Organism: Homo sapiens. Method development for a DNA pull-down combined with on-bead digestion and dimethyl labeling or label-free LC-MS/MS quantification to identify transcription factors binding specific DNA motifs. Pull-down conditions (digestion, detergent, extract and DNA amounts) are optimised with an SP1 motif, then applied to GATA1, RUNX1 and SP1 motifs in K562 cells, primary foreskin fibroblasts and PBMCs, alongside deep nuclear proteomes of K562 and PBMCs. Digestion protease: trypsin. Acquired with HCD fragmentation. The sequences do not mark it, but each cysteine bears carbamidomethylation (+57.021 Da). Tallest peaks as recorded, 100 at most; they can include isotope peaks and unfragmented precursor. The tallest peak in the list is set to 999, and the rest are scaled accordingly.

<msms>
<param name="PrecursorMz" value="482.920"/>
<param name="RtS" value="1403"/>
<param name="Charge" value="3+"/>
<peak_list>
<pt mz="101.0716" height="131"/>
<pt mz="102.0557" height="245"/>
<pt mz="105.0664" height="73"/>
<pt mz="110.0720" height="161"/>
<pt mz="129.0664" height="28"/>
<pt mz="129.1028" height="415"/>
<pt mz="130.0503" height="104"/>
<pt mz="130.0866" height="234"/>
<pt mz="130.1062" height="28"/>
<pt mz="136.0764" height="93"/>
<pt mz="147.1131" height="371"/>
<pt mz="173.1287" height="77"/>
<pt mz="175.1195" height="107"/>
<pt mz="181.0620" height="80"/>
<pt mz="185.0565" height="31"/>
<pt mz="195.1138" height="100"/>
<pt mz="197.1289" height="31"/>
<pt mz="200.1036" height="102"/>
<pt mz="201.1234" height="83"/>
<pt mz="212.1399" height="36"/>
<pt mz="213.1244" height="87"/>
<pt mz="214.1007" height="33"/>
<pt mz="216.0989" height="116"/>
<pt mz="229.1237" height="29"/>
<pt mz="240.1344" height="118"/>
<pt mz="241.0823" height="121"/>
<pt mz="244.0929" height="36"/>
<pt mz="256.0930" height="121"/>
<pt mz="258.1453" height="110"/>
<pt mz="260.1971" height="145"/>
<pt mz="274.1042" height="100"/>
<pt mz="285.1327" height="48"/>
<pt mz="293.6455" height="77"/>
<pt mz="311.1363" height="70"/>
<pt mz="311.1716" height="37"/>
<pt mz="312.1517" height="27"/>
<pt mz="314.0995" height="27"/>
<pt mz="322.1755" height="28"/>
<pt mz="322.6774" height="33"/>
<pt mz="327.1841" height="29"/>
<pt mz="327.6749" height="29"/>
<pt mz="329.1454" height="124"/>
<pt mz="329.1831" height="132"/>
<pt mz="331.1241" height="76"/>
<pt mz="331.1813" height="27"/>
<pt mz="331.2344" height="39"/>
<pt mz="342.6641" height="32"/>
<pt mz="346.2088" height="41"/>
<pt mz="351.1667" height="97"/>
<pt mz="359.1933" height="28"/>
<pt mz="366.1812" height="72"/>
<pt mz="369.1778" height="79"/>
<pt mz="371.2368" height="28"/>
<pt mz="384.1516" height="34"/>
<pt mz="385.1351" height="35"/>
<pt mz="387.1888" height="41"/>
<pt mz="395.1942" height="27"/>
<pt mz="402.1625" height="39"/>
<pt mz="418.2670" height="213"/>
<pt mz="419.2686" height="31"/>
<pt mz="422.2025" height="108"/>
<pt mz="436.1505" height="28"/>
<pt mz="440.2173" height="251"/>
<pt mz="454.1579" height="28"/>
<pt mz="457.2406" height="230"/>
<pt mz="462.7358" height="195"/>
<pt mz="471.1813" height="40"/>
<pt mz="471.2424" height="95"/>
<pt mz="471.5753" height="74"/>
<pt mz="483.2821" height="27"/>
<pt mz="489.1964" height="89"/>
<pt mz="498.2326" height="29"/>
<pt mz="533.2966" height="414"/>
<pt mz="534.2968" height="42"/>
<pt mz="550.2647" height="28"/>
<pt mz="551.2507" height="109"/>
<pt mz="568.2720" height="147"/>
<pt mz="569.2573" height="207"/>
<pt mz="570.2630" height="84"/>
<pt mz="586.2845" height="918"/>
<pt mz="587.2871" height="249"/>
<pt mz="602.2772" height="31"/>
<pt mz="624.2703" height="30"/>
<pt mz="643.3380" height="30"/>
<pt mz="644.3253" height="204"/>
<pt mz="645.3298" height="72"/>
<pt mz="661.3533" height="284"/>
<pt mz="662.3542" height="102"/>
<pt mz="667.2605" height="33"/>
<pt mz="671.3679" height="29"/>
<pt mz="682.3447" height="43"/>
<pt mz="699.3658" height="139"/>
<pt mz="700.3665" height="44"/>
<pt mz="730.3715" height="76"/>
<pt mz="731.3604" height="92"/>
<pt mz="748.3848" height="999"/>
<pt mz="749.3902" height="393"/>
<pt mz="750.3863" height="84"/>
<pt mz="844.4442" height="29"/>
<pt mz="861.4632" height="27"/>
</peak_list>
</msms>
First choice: KEAQELSQN[Deamidated]SAIK
Confidence: confident, 99%
Modified residues: deamidation on N9
Theoretical neutral mass: 1445.7362 Da
Intensity explained: 75%
Organism: Homo sapiens
Ions assigned:
imm(Q) 101.0716
imm(E) 102.0557
y1-H2O 129.1028
y1-NH3 130.0866
y1-H2O isotope 130.1062
y1 147.1131
int. AQ 200.1036
y4-NH3++ 201.1234
int. SQ 216.0989
b4++ 229.1237
b2-H2O 240.1344
int. QN[Deamidated] 244.0929
int. N[Deamidated]SA-H2O 256.0930
b2 258.1453
y2 260.1971
int. N[Deamidated]SA 274.1042
b5-NH3++ 285.1327
b5++ 293.6455
int. EAQ-H2O 311.1363
b3-H2O 311.1716
y6-H2O++ 322.1755
int. EAQ 329.1454
b3 329.1831
int. SQN[Deamidated] 331.1241
y6++ 331.1813
y3 331.2344
y7-NH3++ 366.1812
int. N[Deamidated]SAI 387.1888
int. QN[Deamidated]SA 402.1625
y4 418.2670
y4 isotope 419.2686
b4-NH3 440.2173
b4 457.2406
y5 533.2966
y5 isotope 534.2968
b5-H2O 568.2720
b5-NH3 569.2573
b5-NH3 isotope 570.2630
b5 586.2845
b5 isotope 587.2871
y6-H2O 643.3380
y6-NH3 644.3253
y6-NH3 isotope 645.3298
y6 661.3533
y6 isotope 662.3542
b6-NH3 682.3447
b6 699.3658
b6 isotope 700.3665
y7-H2O 730.3715
y7-NH3 731.3604
y7 748.3848
y7 isotope 749.3902
y8-NH3 844.4442
y8 861.4632